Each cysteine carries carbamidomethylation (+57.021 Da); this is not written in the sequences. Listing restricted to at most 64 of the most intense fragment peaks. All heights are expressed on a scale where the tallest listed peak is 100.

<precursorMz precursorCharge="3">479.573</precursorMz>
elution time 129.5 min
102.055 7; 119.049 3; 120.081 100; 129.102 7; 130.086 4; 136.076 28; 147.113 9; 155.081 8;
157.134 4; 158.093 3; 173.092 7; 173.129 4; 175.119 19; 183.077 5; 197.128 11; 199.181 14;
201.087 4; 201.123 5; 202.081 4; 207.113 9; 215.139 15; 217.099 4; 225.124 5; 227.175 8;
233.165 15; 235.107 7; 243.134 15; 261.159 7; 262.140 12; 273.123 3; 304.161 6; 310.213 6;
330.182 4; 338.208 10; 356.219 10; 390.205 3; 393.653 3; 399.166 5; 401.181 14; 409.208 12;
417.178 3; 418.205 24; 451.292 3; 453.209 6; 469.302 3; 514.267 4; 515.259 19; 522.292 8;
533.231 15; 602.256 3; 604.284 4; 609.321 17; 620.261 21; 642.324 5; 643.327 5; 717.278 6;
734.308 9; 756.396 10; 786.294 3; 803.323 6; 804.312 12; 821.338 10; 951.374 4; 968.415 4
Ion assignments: 102.06 a1 | 120.08 imm F | 158.09 y1-NH3 | 175.12 y1 | 199.18 LI-CO internal | 202.08 SN internal | 207.11 FS-CO internal | 215.14 a2 | 217.10 FS-H2O internal | 225.12 b2-H2O | 227.18 LI internal | 233.17 LF-CO internal | 235.11 FS internal | 243.13 b2 | 261.16 LF internal | 304.16 y2 | 338.21 b3-H2O | 356.22 b3 | 401.18 y3-NH3 | 418.21 y3 | 451.29 b4-H2O | 469.30 b4 | 533.23 y4 | 602.26 y5-H2O | 620.26 y5 | 717.28 y6-NH3 | 734.31 y6 | 803.32 y7-H2O | 804.31 y7-NH3 | 821.34 y7 | 951.37 y8-NH3 | 968.42 y8
What it could be:
  ELILFSNSDNER (prob. 99%)
Formula: C61H97N17O23; Calculated monoisotopic mass: 1435.6943 Da; Bonds covered: 10 of 11; Neutral mass: 1435.697 Da; Order not shown by the fragments: E1-L2

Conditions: The sample was taken from Homo sapiens. Experimental condition: material: colorectal tissue, microdissected cells (FFPE); clinical group: cancer. The protein sample was treated with trypsin for digestion. The technique used to fragment the peptides was HCD.